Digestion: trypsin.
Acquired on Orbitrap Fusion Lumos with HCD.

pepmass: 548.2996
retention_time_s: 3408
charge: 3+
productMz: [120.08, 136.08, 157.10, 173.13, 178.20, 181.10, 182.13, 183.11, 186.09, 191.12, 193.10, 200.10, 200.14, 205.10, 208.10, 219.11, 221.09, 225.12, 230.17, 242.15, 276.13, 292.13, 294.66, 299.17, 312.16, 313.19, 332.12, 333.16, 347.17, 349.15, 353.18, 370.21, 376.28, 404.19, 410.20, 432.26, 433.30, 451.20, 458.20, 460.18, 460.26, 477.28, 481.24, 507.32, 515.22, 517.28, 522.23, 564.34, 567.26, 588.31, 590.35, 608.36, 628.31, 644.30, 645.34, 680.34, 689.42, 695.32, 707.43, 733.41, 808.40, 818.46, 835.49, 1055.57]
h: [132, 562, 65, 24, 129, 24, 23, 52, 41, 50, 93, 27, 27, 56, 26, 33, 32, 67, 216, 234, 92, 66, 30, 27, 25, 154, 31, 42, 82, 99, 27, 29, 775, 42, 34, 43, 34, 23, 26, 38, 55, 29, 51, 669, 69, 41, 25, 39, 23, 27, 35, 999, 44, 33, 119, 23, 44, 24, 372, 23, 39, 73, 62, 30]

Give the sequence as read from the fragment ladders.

The precursor at m/z 548.2996, charge 3+, has a neutral mass of 1641.877 Da.

y series read C-terminus first; origin at water plus a proton (19.018):
y1 376.28: +357.26 = K(+229.16)
y2 507.32: +131.04 = M
y3 608.36: +101.04 = T
y4 707.43: +99.07 = V
y5 835.49: +128.06 = Q
y7 1055.57: +220.08 = maybe G + Y; order not shown
Gap from the last y ion to MH+: 587.31 = unidentified residues

Start at 1.007 (a proton) and follow the b series from the N-terminus:
b2 242.15: +241.14 = maybe L/I + Q; order not shown
b3 313.19: +71.04 = A
b4 460.26: +147.07 = F
b5 588.31: +128.05 = Q
b6 645.34: +57.03 = G
b7 808.40: +163.06 = Y

Result: [gap 241.14]AFQGYQVTMK[TMT6plex], incomplete where a mass is shown.

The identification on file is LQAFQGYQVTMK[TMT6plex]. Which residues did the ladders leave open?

- LQ: calculated 241.143, observed 241.14
Total: 1641.875 Da calculated, 1641.877 Da from the precursor.

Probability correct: 0.99
Explained peaks: y3 = 608.36 | y1 = 376.28 | y2 = 507.32 | immonium Y = 136.08 | y4 = 707.43 | b2 = 242.15 | tag ion = 230.17 | b3 = 313.19 | immonium F = 120.08 | b6 = 645.34 | int. QGY = 349.15 | int. GY-CO = 193.10 | int. FQ = 276.13 | int. QAF = 347.17 | y5-NH3 = 818.46 | b2-NH3 = 225.12 | int. YQ = 292.13 | y5 = 835.49 | b4 = 460.26 | int. AF-CO = 191.12 | b6-NH3 = 628.31 | y4-H2O = 689.42 | a4 = 432.26 | int. FQG = 333.16 | int. AFQG = 404.19 | int. QG = 186.09 | b7 = 808.40 | y3-H2O = 590.35 | int. AF = 219.11 | int. GY = 221.09 | y7 = 1055.57 | b5 = 588.31 | int. QA = 200.10